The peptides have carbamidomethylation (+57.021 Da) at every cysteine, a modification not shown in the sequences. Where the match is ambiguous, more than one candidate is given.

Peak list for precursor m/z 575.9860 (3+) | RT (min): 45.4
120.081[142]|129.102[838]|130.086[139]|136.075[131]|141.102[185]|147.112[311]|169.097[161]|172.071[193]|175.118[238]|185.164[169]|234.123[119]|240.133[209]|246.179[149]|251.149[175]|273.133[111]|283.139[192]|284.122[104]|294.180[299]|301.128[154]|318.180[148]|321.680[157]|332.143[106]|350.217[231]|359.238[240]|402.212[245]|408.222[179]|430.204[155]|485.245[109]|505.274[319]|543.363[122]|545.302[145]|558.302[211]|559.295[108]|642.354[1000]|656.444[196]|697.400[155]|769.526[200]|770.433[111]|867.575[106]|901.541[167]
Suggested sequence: VLHYLAMQKPADLAR - 90%
PTMs: none
Precursor mass error: -2.0 ppm
Explained intensity: 32%
Cleavages seen: 6 of 14
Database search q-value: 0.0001
Organism: Mus musculus
Identified fragments: 136.075 (immonium Y) | 175.118 (y1) | 185.164 (a2) | 284.122 (internal-PAD) | 321.680 (y6++) | 350.217 (b3) | 359.238 (y3) | 485.245 (internal-HYLA) | 545.302 (y5) | 642.354 (y6) | 697.400 (b6)

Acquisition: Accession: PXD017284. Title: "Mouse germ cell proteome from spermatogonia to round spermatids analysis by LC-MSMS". The sample analysed here came from Mus musculus. Conditions of this sample: material: male germ cells; fraction: fraction 5. Peptides were produced with trypsin as the protease. Fragment spectra were generated by HCD and measured on Q Exactive HF.